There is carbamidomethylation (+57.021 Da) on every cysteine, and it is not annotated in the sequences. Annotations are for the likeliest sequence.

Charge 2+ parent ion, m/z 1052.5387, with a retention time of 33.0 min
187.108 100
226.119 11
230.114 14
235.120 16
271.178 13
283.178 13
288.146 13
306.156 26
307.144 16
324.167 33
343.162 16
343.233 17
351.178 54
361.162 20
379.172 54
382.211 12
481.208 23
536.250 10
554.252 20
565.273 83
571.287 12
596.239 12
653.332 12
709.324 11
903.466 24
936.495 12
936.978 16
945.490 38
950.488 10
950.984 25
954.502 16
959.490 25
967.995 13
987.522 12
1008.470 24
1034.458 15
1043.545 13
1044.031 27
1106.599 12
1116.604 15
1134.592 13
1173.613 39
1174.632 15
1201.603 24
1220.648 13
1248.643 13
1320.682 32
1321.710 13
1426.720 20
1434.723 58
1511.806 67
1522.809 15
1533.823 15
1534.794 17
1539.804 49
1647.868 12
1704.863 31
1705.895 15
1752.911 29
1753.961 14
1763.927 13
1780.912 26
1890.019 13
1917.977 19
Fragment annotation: {"187.108": "y2 +PA", "324.167": "y3 +H", "565.273": "y6 +PGS", "903.466": "y9 +PQL", "1173.613": "y12 +GGR", "1320.682": "y13 +F", "1434.723": "y14 +N", "1704.863": "y17 +GNV", "571.287": "b6", "1201.603": "b12", "1426.720": "b14 +PQ", "1539.804": "b15 +L", "1780.912": "b18 +PGS", "1917.977": "b19 +H", "959.490": "b19^2", "306.156": "y3-H2O", "382.211": "b4-H2O", "554.252": "b6-NH3", "653.332": "b7-NH3", "950.488": "b19-H2O^2", "950.984": "b19-NH3^2", "1511.806": "a15", "1752.911": "a18", "1044.031": "precursor-NH3^2", "226.119": "PQ internal", "230.114": "TQ internal", "235.120": "HP internal", "379.172": "PGSH internal"}
Putative peptide: IGTQGNVNFGGRPQLPGSHPA
Probability: 99%
Modifications: none; Precursor mass error: +0.9 ppm; Explained intensity: 61%; Backbone bonds with an ion: 10 of 20; Source protein: Tyrosine-protein kinase SYK (SYK, P43405); Neutral mass: 2103.063 Da; Stretches of unproven order: I1-Q4, G5-N6, G10-R12, P13-Q14, P16-S18, P20-A21

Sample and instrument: Organism: Homo sapiens. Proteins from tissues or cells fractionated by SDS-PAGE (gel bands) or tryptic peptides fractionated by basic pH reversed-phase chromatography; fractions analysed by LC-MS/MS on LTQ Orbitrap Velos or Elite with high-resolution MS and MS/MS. Experimental condition: clinical group: histologically normal; time: adult; material: monocytes; extract: basic reversed-phase peptide fractionation; method: basic reversed-phase fractionation, LTQ Orbitrap Elite; fraction: 27. Dissociation method: HCD.